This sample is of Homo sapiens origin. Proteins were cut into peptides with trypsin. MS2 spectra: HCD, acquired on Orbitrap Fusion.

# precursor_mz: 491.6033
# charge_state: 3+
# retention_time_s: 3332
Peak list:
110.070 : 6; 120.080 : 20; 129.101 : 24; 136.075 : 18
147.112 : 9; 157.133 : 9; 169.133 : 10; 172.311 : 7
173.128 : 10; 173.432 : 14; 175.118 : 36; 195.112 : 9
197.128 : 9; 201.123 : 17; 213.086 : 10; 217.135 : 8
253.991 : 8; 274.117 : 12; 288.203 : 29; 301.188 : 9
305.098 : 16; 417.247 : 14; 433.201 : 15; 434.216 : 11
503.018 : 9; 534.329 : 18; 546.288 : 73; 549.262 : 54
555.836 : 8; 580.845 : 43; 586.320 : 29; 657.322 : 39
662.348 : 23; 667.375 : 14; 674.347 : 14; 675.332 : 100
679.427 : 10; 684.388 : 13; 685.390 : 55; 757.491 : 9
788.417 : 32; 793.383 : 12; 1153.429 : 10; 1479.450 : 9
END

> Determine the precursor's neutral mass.
Computed: 1471.788 Da. Method: (m/z − 1.00728) × 3.

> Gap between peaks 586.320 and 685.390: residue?
The distance between the peaks is 99.070, which fits the residue mass of valine (V), 99.068.

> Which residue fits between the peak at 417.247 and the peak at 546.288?
The step is 129.041; glutamate (E) has residue mass 129.043 and matches it.

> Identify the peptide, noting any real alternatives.
NTKIEVLEEELR
Confidence in the match: 0.99

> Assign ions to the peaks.
y1 175.12, y2 288.20, y3 417.25, y4 546.29, b5 586.32, y5-H2O 657.32, b6-H2O 667.38, y5 675.33, b6 685.39, y6 788.42

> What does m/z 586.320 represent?
The ion b5 accounts for m/z 586.320: the first 5 residues (NTKIE), charge 1+.

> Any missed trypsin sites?
The peptide has 1, after K3.